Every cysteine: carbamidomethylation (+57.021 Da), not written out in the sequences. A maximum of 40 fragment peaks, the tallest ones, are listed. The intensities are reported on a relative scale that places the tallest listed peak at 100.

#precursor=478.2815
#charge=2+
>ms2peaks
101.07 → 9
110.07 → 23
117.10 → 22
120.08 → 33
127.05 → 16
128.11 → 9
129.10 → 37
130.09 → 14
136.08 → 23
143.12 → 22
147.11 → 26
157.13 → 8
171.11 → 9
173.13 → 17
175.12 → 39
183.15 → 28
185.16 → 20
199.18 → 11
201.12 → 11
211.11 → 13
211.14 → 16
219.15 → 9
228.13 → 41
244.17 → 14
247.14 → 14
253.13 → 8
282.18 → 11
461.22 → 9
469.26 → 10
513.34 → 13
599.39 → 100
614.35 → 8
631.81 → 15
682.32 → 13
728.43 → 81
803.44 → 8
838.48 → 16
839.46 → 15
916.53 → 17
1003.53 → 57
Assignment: VQEPTLIR, probability 0.90
Modified residues: none; Precursor mass error: -1.4 ppm; Intensity explained: 37%; Cleavages seen: 3 of 7; Order not fixed by the main ion series: V1-Q2, P4-I7
Fragment assignments:
m/z 175.12: y1
m/z 599.39: y5
m/z 728.43: y6
m/z 228.13: b2
m/z 838.48: y7-18
m/z 839.46: y7-17
m/z 211.11: b2-17
m/z 101.07: Q immonium

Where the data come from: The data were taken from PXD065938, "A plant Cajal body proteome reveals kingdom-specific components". The origin of the sample is Nicotiana benthamiana. Recorded for this sample: material: leaf nuclear fractions and isolated Cajal bodies; extract: fluorescence-activated sorted nuclei and particles, crosslink reversed; method: label-free, Orbitrap Exploris 480, top20 HCD; pooled peak list. Proteins were digested with trypsin. Note that fragments of known charge are reported as if singly charged.